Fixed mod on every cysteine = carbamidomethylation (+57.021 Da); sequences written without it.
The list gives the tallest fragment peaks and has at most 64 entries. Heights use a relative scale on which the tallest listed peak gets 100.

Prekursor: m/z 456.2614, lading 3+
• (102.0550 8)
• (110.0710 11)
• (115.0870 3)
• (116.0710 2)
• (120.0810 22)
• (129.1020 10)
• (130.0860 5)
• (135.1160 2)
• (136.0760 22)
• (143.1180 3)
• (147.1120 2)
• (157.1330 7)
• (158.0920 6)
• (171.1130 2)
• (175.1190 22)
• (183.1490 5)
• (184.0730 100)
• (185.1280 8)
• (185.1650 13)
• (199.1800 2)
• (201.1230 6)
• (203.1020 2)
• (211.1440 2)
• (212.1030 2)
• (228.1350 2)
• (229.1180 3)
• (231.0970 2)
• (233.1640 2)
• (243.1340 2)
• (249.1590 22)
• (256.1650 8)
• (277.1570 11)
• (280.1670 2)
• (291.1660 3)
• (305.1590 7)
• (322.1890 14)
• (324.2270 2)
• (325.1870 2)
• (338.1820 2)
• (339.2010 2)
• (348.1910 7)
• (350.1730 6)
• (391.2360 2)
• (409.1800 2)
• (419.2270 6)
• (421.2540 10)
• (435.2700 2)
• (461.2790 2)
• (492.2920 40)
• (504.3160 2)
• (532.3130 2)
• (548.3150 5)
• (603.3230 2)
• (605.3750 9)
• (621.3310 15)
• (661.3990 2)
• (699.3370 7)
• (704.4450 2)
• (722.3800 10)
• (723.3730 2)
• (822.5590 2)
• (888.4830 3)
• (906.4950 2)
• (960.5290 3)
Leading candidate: IYLAALTEAVFR - 99%
Modifications: none
Theoretical neutral mass: 1365.7656 Da
Precursor mass error: -2.4 ppm
Matched intensity: 54%
Backbone bonds with an ion: 9 of 11
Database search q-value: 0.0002
Observed mass: 1365.762 Da
Residues the ladder does not order: I1-Y2, L3-A4
Labelled peaks: 492.2920 [y4]; 120.0810 [F immonium]; 175.1190 [y1]; 136.0760 [Y immonium]; 249.1590 [a2]; 621.3310 [y5]; 322.1890 [y2]; 277.1570 [b2]; 722.3800 [y6]; 421.2540 [y3]; 185.1280 [int LA]; 256.1650 [int LAA]; 102.0550 [E immonium]; 305.1590 [y2-NH3]; 348.1910 [int YLA]; 157.1330 [int LA-CO]; 419.2270 [int YLAA]; 158.0920 [y1-NH3]; 143.1180 [int AV-CO]; 888.4830 [y8-H2O]; 960.5290 [y9-NH3]; 532.3130 [b5]; 171.1130 [int AV]; 603.3230 [y5-H2O]; 906.4950 [y8]; 504.3160 [a5]; 231.0970 [int TE]; 203.1020 [int TE-CO]; 461.2790 [b4]

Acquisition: The origin of the sample is Neurospora crassa. Conditions of this sample: strain: FGSC 2489; genotype: wild type; medium: Vogel's salts, pre-grown on 2% sucrose; treatment: glucomannodextrins; dose: 2 mM; time: 2 minute. The sample was digested using trypsin. MS used: Q Exactive.